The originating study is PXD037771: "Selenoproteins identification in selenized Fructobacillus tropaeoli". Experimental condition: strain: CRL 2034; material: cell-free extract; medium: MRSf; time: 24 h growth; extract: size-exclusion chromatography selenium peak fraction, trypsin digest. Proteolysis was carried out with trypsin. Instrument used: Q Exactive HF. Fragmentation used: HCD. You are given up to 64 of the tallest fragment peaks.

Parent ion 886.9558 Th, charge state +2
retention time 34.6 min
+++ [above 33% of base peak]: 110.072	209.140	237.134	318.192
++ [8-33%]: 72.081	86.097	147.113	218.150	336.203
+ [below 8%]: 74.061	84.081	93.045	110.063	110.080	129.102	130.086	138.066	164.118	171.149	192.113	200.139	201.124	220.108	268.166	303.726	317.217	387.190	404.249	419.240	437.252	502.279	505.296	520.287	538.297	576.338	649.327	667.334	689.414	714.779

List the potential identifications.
{"HVVTTENTSDLATSVAK": "confident, 99%"}

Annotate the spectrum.
72.081 (imm(V)), 74.061 (imm(T)), 84.081 (imm(K-NH3)), 86.097 (imm(L/I)), 110.072 (imm(H)), 129.102 (y1-H2O+), 130.086 (y1-NH3+), 147.113 (y1+), 200.139 (y2-H2O+), 201.124 (y2-NH3+), 209.140 (a2+), 218.150 (y2+), 237.134 (b2+), 317.217 (y3+), 318.192 (b3-H2O+), 336.203 (b3+), 387.190 (int. SDLA), 404.249 (y4+), 419.240 (b4-H2O+), 437.252 (b4+), 505.296 (y5+), 520.287 (b5-H2O+), 538.297 (b5+), 576.338 (y6+), 649.327 (b6-H2O+), 667.334 (b6+), 689.414 (y7+)

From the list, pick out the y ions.
y1, y2, y3, y4, y5, y6 and y7.

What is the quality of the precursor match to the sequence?
Taking 886.9549 as the calculated m/z, the error equals +1.0 ppm.